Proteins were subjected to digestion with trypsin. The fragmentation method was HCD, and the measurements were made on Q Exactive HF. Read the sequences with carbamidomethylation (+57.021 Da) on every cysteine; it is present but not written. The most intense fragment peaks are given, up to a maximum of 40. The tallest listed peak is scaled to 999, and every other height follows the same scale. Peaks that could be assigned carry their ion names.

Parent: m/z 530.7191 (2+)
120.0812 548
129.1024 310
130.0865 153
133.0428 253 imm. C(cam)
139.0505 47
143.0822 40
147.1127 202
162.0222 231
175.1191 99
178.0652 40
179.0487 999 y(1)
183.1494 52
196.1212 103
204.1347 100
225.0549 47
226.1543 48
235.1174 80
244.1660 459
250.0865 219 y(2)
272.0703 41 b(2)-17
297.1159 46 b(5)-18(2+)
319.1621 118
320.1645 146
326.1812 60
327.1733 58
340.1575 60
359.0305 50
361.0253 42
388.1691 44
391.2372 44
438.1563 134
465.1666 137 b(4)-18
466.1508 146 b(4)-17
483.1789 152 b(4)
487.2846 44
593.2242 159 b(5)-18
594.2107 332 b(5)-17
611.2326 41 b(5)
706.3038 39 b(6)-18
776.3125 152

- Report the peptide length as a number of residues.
  It contains 9 residues.

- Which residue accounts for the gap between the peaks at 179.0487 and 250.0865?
  The gap is 71.0378, which matches alanine (A), residue mass 71.0371.

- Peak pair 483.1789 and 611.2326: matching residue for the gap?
  With a residue mass of 128.0586, glutamine (Q) matches the gap of 128.0537.

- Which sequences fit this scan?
  QCGHQISAC
Confidence: 99%